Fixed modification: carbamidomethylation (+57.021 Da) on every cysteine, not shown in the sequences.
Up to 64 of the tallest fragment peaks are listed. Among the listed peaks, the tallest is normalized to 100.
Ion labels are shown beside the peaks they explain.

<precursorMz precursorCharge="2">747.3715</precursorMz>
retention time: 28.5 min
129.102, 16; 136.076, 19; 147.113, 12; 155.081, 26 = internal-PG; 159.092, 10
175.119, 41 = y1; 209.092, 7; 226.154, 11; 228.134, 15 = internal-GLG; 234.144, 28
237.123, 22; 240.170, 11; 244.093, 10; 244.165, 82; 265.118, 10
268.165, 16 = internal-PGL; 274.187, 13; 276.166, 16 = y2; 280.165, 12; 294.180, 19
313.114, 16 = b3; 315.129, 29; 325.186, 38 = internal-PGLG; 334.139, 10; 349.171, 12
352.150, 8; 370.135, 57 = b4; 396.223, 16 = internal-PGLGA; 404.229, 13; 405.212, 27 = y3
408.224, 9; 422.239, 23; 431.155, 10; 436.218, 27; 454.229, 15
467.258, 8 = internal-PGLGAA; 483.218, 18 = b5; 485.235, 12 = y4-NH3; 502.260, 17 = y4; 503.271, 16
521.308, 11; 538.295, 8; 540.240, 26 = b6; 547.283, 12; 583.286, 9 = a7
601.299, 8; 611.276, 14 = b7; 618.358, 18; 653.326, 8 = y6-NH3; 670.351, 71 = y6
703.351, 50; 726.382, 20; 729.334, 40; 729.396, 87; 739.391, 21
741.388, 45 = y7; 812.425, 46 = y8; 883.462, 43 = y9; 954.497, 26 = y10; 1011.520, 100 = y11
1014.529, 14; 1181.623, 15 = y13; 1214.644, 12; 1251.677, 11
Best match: [+43.0058]-GDPGLGAAAAPAPETR [99%]
Chemical formula: C62H100N20O23 | Error: +1.0 ppm | Intensity explained: 49% | From protein: Ras-related protein Rab-32 (RAB32, Q13637) | Residues: 7-22 | Precursor neutral mass: 1492.728 Da

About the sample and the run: Material from Homo sapiens was analysed. Recorded for this sample: clinical group: histologically normal; time: adult; material: monocytes; extract: basic reversed-phase peptide fractionation; method: basic reversed-phase fractionation, LTQ Orbitrap Elite; fraction: 15. Fragmentation | HCD.